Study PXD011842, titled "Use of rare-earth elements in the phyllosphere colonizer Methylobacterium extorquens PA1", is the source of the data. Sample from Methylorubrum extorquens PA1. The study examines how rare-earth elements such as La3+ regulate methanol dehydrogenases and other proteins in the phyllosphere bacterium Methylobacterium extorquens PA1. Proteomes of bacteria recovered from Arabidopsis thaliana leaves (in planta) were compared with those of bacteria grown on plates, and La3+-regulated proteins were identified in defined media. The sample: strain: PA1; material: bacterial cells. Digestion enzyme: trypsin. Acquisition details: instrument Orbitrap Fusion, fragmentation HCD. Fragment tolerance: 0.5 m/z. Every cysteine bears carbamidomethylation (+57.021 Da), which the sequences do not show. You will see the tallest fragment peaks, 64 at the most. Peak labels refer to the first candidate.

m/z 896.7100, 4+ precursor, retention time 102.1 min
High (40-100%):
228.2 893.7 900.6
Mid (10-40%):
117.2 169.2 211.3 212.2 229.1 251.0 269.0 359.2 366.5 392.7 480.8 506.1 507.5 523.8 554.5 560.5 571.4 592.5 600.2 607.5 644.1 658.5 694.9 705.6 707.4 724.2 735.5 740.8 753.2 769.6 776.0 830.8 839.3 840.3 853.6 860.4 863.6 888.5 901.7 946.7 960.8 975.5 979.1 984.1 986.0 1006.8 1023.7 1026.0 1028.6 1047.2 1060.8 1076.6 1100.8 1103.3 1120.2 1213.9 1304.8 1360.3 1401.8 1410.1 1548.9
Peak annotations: b2 (228.2); b3 (359.2); y8(2+) (507.5); y10(2+) (607.5); b13(2+) (658.5); y12(2+) (705.6); b7 (707.4); y6-H2O (735.5); b17(2+) (888.5); y7 (900.6); y7+i (901.7); y27(3+) (979.1); y9 (1100.8); y10 (1213.9)
Possible identities: {"VQMFSGGNRLPAGPFTDMPGNPVLSLFLENHLK": 0.99}
PTMs: none
Mass error: -0.2 ppm
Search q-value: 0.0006
Residues whose order the peaks leave open: V1-Q2, F4-G6, N8-G13, P14-D17, M18-N21, P22-V23, F27-K33